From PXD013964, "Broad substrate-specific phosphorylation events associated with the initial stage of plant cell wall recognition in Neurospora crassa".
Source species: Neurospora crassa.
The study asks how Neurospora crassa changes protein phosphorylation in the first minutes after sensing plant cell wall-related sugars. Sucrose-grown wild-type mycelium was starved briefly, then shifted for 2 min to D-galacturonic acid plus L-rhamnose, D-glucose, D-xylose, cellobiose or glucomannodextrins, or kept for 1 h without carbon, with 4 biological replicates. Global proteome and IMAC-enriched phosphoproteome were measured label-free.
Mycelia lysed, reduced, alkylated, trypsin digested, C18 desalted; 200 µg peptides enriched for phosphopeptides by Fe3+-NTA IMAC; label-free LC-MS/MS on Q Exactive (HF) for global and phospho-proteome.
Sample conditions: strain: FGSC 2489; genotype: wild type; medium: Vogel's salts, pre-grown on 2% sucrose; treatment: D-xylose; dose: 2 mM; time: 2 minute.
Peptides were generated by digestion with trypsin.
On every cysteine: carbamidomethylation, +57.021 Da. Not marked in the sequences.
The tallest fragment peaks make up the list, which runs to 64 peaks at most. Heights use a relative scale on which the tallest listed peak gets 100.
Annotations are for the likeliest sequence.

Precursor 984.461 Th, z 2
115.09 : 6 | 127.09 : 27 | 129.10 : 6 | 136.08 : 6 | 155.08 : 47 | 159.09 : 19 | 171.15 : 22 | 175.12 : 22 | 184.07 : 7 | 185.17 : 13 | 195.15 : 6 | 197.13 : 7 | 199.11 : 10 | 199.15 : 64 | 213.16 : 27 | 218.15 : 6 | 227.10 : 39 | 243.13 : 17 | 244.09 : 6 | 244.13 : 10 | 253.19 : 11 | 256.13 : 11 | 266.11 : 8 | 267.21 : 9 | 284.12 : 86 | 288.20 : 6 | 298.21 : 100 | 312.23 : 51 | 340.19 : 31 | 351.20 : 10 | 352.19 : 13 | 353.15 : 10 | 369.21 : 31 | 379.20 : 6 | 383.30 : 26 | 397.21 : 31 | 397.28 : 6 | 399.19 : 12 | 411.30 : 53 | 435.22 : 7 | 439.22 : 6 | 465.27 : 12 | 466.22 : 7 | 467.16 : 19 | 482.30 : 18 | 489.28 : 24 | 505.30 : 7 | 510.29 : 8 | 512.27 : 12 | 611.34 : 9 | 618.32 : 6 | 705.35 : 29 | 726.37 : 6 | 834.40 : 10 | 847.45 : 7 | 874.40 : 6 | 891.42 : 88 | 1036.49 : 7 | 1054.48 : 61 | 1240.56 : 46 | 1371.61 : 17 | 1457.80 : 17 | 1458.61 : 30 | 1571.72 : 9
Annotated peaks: 175.12 y1, 288.20 y2, 489.28 y4, 618.32 y5, 705.35 y6, 834.40 y7, 891.42 y8, 1371.61 y11, 1571.72 y13, 155.08 b2, 284.12 b3, 397.21 b4, 510.29 b5, 266.11 b3-H2O, 379.20 b4-H2O, 127.09 a2, 256.13 a3, 369.21 a4, 482.30 a5, 340.19 internal PEL, 159.09 W immonium
Peptide: GPELLSM(+15.99)WFGESESNIR, 80%; else GPELLSMW(+15.99)FGESESNIR, 20%
Taxon: Neurospora crassa; Observed mass: 1966.907 Da